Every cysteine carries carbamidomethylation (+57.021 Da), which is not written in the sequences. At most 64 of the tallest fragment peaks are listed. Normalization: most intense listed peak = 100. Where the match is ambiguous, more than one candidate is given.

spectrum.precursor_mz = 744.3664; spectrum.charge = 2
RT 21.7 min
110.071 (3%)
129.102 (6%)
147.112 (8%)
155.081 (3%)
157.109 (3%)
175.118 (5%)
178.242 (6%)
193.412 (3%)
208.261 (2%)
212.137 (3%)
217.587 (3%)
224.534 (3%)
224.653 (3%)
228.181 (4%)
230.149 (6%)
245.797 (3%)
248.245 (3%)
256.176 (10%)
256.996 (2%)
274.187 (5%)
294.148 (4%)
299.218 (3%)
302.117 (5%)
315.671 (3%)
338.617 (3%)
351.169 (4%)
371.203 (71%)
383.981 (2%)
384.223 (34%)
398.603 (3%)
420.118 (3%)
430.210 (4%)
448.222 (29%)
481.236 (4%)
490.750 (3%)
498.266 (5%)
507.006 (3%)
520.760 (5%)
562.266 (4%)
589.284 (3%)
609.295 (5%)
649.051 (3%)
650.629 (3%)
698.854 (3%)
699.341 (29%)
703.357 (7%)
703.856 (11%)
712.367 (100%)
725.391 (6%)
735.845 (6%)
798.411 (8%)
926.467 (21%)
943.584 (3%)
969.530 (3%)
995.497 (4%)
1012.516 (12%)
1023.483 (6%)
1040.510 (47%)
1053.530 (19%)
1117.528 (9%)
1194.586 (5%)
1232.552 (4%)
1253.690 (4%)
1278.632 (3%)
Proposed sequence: RVN[+0.9840]GVGDVQNPGM[+15.9949]K
Est. probability: 99%
Mods: deamidation on N3 and oxidation on M13; Theoretical neutral mass: 1486.7198 Da; Precursor error: -1.1 ppm; Cleavages seen: 9 of 13; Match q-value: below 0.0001; Protein match: Hydrophobe/amphiphile efflux-1 family RND transporter (CTM53_02850, A0AAJ3RR09); Protein positions: 169-182
Peak labels: 129.102: y1-H2O; 147.112: y1; 155.081: internal-PG; 228.181: a2; 230.149: y2-CH4SO; 256.176: b2; 294.148: y2; 302.117: internal-PGM[+15.9949]; 351.169: y3; 371.203: b3; 384.223: y4-CH4SO; 430.210: y4-H2O; 448.222: y4; 498.266: y5-CH4SO; 520.760: b10²⁺; 562.266: y5; 589.284: b12-NH3²⁺; 699.341: b7; 712.367: parent-CH4SO²⁺; 725.391: y7-CH4SO; 735.845: parent-NH3²⁺; 798.411: b8; 926.467: b9; 1012.516: a10; 1023.483: b10-NH3; 1040.510: b10; 1053.530: y11-CH4SO; 1117.528: y11; 1194.586: b12; 1232.552: y12

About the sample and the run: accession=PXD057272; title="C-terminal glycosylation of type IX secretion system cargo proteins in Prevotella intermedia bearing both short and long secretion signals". Material from Prevotella intermedia ATCC 25611 = DSM 20706 was analysed. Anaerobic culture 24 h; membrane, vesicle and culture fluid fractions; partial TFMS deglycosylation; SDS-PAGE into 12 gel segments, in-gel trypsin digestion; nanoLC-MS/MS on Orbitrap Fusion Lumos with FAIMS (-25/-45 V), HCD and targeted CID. Sample conditions: strain: ATCC 25611; medium: brain-heart infusion and tryptic soy broth with hemin, vitamin K and cysteine; time: 24 h growth. The protease used was trypsin. Mass spectrometer: Orbitrap Fusion Lumos.